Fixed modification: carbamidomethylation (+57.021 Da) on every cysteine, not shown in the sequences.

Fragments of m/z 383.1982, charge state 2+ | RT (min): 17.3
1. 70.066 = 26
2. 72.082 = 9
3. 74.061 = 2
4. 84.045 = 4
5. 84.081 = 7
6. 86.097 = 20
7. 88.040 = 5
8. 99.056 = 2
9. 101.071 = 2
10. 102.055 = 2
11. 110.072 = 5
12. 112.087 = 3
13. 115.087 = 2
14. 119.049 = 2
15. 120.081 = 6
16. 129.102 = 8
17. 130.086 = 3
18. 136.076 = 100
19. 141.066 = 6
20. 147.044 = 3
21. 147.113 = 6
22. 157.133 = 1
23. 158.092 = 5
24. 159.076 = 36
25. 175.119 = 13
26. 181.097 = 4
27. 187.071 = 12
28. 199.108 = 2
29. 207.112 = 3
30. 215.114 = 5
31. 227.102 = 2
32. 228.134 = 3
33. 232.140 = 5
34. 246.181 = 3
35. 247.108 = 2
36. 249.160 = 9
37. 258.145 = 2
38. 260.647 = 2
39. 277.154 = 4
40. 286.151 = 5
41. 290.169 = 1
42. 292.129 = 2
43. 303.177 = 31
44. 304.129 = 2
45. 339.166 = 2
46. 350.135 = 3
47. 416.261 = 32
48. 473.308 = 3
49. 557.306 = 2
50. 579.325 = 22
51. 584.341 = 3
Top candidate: DAYLAGR - 99%
Modifications: none; Formula: C33H52N10O11; Monoisotopic mass: 764.3817 Da; Intensity explained: 71%; Backbone bonds with an ion: 5 of 6; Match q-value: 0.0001; Source protein: Thiazole synthase (thiG, Q1D7A6); Location: 236-242; Stretches of unproven order: D1-A2
Peak identities: imm. L/I 86.097 | a1 88.040 | imm. R-NH3 112.087 | imm. Y 136.076 | y1-NH3 158.092 | a2 159.076 | y1 175.119 | b2 187.071 | y2-NH3 215.114 | y2 232.140 | int. YL-CO 249.160 | int. YL 277.154 | y3-NH3 286.151 | y5(2+) 290.169 | y3 303.177 | b3 350.135 | y4 416.261 | y5 579.325

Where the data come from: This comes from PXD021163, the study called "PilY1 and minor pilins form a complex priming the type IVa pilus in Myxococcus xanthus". Sample species: Myxococcus xanthus DK 1622. Conditions of this sample: strain: DK1622 derivative. Cleavage enzyme: trypsin. These spectra were measured on Q Exactive.